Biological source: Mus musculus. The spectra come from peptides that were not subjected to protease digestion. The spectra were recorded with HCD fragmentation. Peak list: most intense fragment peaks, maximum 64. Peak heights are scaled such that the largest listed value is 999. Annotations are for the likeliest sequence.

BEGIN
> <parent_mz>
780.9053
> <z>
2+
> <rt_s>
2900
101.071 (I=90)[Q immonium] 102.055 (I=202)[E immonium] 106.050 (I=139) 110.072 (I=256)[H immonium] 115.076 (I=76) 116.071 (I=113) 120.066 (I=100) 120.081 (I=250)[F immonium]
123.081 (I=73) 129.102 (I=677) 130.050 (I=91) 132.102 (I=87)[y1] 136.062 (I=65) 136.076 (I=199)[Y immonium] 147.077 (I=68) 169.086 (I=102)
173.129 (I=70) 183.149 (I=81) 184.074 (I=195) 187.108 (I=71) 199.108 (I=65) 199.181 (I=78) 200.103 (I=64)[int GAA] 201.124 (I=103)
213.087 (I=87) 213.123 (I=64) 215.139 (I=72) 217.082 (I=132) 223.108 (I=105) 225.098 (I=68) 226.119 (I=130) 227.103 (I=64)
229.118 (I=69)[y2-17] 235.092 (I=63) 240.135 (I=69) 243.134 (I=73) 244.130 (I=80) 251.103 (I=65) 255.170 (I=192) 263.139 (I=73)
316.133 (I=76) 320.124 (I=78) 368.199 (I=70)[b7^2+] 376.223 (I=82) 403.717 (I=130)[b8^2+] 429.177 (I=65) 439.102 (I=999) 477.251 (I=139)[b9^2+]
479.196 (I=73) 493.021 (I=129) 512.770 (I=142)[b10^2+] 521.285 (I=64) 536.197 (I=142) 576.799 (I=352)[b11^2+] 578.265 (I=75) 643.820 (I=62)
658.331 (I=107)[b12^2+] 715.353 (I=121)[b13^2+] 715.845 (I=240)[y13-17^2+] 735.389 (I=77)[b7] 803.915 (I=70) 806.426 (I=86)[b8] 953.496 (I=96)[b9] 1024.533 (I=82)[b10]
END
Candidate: LREGAAHAFAQYNL
Probability: 0.99
Modified residues: none; Chemical formula: C70H105N21O20; Explained intensity: 35%; Bond coverage: 7 of 13; Source protein: F-actin-capping protein subunit alpha-2 (Capza2, P47754); Location: 46-59; Measured neutral mass: 1559.796 Da